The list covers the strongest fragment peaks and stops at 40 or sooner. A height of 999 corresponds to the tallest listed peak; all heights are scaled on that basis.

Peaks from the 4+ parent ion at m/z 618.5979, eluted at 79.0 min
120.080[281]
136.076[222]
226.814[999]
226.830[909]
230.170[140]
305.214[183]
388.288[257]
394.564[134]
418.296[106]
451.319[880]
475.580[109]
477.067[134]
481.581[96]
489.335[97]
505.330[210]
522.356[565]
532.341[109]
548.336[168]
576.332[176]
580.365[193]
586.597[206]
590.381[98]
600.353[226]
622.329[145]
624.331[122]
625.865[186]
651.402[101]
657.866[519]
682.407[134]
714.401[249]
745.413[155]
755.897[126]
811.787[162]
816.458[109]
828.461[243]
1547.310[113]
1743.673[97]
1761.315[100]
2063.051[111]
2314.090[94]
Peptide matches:
- [TMTpro]-M[Oxidation]DSLK[TMTpro]DLVEFM[Oxidation]AK[TMTpro] (99%)
Molecular formula: C91[13C]21H186N18[15N]6O32S2
Theoretical neutral mass: 2470.3633 Da
Mass error: -0.3 ppm
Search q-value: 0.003
Protein: RNA-binding protein KhpA (khpA, Q6ML95)
Protein positions: 5-17
Observed mass: 2470.362 Da
Identified fragments: y(1) at 451.319, y(2) at 522.356, b(6)++ at 657.866, imm. F at 120.080, b(7)++ at 714.401, b(9)++ at 828.461, b(5)++ at 600.353, y(2)-NH3 at 505.330, intact tag at 305.214, y(4) at 816.458

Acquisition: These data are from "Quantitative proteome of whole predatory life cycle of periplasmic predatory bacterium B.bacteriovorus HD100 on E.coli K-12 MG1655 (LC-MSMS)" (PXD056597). Taxon: Bdellovibrio bacteriovorus HD100. The sample: strain: HD100 and K-12 MG1655; material: cell pellet; genotype: wild type; medium: Ca/HEPES buffer. The protease used was trypsin. Spectra were acquired on Orbitrap Fusion Lumos.